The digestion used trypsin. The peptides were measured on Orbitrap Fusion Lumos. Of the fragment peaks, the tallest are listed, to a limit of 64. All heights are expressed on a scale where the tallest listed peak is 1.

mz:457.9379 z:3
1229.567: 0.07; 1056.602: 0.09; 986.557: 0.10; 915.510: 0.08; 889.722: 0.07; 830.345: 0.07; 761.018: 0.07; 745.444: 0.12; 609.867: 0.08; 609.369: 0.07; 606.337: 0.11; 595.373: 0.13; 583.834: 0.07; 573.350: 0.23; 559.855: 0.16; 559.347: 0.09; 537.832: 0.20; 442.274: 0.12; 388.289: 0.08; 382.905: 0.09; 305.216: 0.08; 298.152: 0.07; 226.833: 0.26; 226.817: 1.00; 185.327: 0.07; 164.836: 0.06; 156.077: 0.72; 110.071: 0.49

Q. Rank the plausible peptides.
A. [+304.2071]-HK[+304.2071]AEAAH
ID confidence: 95%
Next best: none in contention

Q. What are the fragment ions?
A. {"156.077": "y1", "298.152": "y3", "442.274": "b1", "537.832": "b4++", "573.350": "b5++", "110.071": "immonium H", "305.216": "intact tag"}

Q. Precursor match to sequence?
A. Expected m/z 457.9378; deviation +0.2 ppm.

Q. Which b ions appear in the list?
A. b1, b4 and b5.

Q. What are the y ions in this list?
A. y1 and y3.